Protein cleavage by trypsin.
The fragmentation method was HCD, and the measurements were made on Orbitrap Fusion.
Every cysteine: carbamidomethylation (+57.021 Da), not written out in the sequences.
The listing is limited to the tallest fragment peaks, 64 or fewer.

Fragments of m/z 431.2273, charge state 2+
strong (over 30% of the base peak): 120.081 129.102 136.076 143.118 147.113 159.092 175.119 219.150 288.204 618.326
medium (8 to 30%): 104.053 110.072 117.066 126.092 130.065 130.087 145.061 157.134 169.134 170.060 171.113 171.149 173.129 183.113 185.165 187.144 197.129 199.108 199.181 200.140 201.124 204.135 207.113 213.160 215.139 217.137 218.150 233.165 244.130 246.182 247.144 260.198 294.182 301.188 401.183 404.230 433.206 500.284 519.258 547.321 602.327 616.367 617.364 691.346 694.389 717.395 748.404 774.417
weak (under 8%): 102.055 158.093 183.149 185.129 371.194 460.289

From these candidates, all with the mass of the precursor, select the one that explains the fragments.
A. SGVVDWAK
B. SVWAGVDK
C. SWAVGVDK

The answer is A. In terms of matched b and y ions, the counts are 9 for A, 2 for B and 2 for C.

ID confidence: 0.99
Ion assignments: 117.066 is a2; 129.102 is y1-H2O; 130.087 is y1-NH3; 145.061 is b2; 147.113 is y1; 159.092 is W immonium; 200.140 is y2-H2O; 201.124 is y2-NH3; 218.150 is y2; 244.130 is b3; 371.194 is internal GVVD; 401.183 is internal VDW; 404.230 is y3; 519.258 is y4; 618.326 is y5; 717.395 is y6; 774.417 is y7